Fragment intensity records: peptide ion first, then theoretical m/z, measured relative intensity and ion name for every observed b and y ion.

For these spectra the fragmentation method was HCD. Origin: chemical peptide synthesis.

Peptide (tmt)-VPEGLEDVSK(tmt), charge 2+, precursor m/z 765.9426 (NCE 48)
[329.239,999] [b1]
[376.276,450] [y1]
[426.291,30] [b2]
[463.308,609] [y2]
[555.334,60] [b3]
[562.376,370] [y3]
[612.355,70] [b4]
[677.403,110] [y4]
[725.440,10] [b5]
[806.446,70] [y5]
[919.530,20] [y6]
[969.509,40] [b7]
[976.551,40] [y7]
[1202.647,50] [y9]

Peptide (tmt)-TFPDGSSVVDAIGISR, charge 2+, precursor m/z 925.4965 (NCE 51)
[175.119,709] [y1]
[262.151,190] [y2]
[331.218,999] [b1]
[375.235,40] [y3]
[432.257,150] [y4]
[478.286,519] [b2]
[545.341,70] [y5]
[575.339,10] [b3]
[616.378,549] [y6]
[690.366,260] [b4]
[731.405,30] [y7]
[747.387,110] [b5]
[830.473,20] [y8]
[834.419,110] [b6]
[921.452,140] [b7]
[929.541,10] [y9]
[1016.573,20] [y10]
[1020.520,30] [b8]
[1160.627,30] [y12]
[1234.615,20] [b10]

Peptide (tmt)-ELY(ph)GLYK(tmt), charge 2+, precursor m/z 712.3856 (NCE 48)
[359.213,999] [b1]
[376.276,380] [y1]
[472.297,370] [b2]
[539.339,230] [y2]
[652.423,60] [y3]
[709.445,120] [y4]
[715.327,130] [b3]
[772.348,160] [b4]
[885.432,50] [b5]
[952.474,20] [y5]
[1048.495,10] [b6]
[1065.558,20] [y6]

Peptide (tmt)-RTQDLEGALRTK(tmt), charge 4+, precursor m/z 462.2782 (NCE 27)
[193.639,50] [b1 2+]
[239.165,30] [y2 2+]
[244.163,40] [b2 2+]
[308.192,30] [b3 2+]
[365.706,999] [b4 2+]
[372.903,30] [y8 3+]
[373.758,30] [y4 2+]
[376.276,180] [y1]
[409.276,30] [y5 2+]
[422.248,50] [b5 2+]
[437.787,759] [y6 2+]
[457.263,250] [b10 3+]
[477.323,280] [y2]
[486.769,370] [b6 2+]
[490.946,60] [b11 3+]
[502.309,490] [y7 2+]
[515.280,140] [b7 2+]
[550.799,400] [b8 2+]
[558.851,629] [y8 2+]
[607.341,100] [b9 2+]
[616.364,130] [y9 2+]
[680.393,30] [y10 2+]
[730.917,20] [y11 2+]

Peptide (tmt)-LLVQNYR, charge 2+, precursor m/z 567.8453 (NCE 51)
[175.119,480] [y1]
[338.182,110] [y2]
[343.254,969] [b1]
[452.225,50] [y3]
[456.338,999] [b2]
[555.407,300] [b3]
[580.284,40] [y4]
[679.352,40] [y5]
[683.465,60] [b4]
[792.436,30] [y6]
[797.508,10] [b5]